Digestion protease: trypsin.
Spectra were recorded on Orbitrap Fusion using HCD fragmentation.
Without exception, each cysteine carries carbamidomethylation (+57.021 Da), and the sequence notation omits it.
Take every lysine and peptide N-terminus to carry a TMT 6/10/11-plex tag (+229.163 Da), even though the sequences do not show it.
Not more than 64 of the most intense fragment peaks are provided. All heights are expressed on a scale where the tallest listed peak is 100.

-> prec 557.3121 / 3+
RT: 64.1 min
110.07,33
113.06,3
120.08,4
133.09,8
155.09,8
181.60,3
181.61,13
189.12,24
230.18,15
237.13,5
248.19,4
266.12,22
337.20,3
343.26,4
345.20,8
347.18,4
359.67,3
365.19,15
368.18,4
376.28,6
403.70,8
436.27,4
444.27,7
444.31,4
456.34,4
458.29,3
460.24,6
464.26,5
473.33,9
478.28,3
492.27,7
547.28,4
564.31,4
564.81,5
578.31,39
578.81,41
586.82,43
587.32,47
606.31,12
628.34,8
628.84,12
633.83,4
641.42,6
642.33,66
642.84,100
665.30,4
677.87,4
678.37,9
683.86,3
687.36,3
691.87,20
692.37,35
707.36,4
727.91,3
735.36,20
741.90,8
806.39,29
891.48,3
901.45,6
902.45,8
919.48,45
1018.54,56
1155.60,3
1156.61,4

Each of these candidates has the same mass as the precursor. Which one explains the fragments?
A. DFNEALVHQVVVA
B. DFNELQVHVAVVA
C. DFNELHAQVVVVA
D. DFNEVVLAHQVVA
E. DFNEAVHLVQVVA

Option A. Matches among the b and y ions: 12 for A, 6 for B, 7 for C, 6 for D and 9 for E.

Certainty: confident, 99%
Ion assignments:
  110.07 imm H
  120.08 imm F
  189.12 y2
  237.13 int(VH)
  266.12 int(HQ)
  345.20 b1
  365.19 int(VHQ)
  464.26 int(VHQV)
  478.28 int(LVHQ)
  492.27 b2
  578.31 b8++
  578.81 b8++ isotope
  606.31 b3
  633.83 b9-NH3++
  642.33 b9++
  642.84 b9++ isotope
  691.87 b10++
  707.36 a4
  735.36 b4
  806.39 b5
  891.48 a6
  902.45 b6-NH3
  919.48 b6
  1018.54 b7
  1155.60 b8
  1156.61 b8 isotope